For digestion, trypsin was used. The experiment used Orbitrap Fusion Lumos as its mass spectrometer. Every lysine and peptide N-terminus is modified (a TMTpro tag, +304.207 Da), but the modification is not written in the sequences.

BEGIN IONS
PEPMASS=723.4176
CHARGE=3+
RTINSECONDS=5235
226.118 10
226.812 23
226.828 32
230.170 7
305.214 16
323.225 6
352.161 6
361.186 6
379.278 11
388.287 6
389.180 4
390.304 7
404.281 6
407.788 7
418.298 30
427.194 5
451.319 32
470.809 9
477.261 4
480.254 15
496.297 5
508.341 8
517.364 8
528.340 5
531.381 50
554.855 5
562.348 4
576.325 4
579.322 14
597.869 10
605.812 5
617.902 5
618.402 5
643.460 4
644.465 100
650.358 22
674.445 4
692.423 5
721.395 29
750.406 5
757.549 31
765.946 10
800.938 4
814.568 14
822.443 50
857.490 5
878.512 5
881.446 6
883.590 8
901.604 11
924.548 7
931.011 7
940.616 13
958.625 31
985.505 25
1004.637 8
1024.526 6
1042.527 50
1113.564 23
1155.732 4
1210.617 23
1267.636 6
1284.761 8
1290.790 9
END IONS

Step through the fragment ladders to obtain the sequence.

With m/z 723.4176 and charge 3+, the precursor has a neutral mass of 2167.231 Da.

With water plus a proton (19.018) as the starting point, the y ladder from the C-terminus reads:
y? 480.254: +461.236 = a gap of unknown composition
y? 579.322: +99.068 = V
y? 650.358: +71.036 = A
y? 721.395: +71.037 = A
y? 822.443: +101.048 = T
y? 985.505: +163.062 = Y
y? 1042.527: +57.022 = G
y? 1113.564: +71.037 = A
y? 1210.617: +97.053 = P
y? 1267.636: +57.019 = G
Mass difference, last y ion to MH+: 900.60 = a gap of unknown composition

b series | from N-terminus | start H+ (1.007):
b1 418.298: +417.291 = L/I with the terminal +304.21
b2 531.381: +113.083 = L/I
b3 644.465: +113.084 = L/I
b4 757.549: +113.084 = L/I
b5 814.568: +57.019 = G
b6 901.604: +87.036 = S
b7 958.625: +57.021 = G

Combined: LLLLGSGPAGYTAAV{461.236}. These steps give only the mass of each gap. Leu and Ile weigh the same, so both are written L.

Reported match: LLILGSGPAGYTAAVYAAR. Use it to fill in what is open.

YAAR accounts for the 461.236 gap (calc. 461.239).
Peptide mass: 2167.233 Da (calculated).

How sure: near certain, 99%
Identified fragments: 480.25 = y4, 579.32 = y5, 650.36 = y6, 721.40 = y7, 822.44 = y8, 985.51 = y9, 1042.53 = y10, 1113.56 = y11, 1210.62 = y12, 605.81 = y12^2, 1267.64 = y13, 418.30 = b1, 531.38 = b2, 644.47 = b3, 757.55 = b4, 814.57 = b5, 901.60 = b6, 958.63 = b7, 883.59 = b6-H2O, 940.62 = b7-H2O, 390.30 = a1, 226.12 = GPA internal, 389.18 = PAGY internal, 305.21 = tag ion